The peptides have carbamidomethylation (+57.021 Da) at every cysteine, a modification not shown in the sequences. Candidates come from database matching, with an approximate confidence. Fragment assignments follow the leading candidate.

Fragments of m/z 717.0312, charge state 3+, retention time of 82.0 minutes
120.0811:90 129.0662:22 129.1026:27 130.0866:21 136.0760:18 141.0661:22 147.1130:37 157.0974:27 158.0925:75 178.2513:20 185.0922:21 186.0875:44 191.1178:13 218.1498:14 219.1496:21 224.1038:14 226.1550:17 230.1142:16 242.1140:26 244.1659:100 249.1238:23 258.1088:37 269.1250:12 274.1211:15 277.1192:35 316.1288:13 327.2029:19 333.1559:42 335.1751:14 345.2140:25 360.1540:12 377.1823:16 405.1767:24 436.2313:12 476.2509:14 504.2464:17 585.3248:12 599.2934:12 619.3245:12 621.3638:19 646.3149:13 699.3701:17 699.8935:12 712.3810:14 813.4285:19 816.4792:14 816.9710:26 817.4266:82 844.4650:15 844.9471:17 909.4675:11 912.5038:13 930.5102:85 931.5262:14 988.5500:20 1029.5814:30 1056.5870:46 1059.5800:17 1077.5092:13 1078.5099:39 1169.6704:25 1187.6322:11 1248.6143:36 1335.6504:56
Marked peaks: 120.0811 [F immonium] | 129.1026 [y1-H2O] | 130.0866 [y1-NH3] | 136.0760 [Y immonium] | 147.1130 [y1] | 158.0925 [a2] | 186.0875 [b2] | 226.1550 [y2-H2O] | 244.1659 [y2] | 316.1288 [b3-NH3] | 327.2029 [y3-H2O] | 333.1559 [b3] | 345.2140 [y3] | 621.3638 [y5] | 699.8935 [y13 2+] | 1056.5870 [y10] | 1169.6704 [y11]
Proposed sequence: NAFETGMTQLGGHAIYLTPK
Posterior probability: 90%
Could also be: n/a
PTMs: none | Elemental formula: C96H149N25O29S | Calculated mass: 2148.0674 Da | Precursor error: +2.0 ppm | Matched intensity: 38% | Order taken from the database: N1-A2, E4-M7, T8-Q9, G11-I15, Y16-L17
Further peaks fit a co-eluting peptide: FVQAGSEVSALLGR, 2+, precursor 717.39. Ions: 931.5262 [y9] | 988.5500 [y10] | 1059.5800 [y11] | 1187.6322 [y12]

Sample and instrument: The material is from Moorella thermoacetica ATCC 39073. The protease used was trypsin. Fragment spectra were generated by HCD and measured on Orbitrap Fusion Lumos.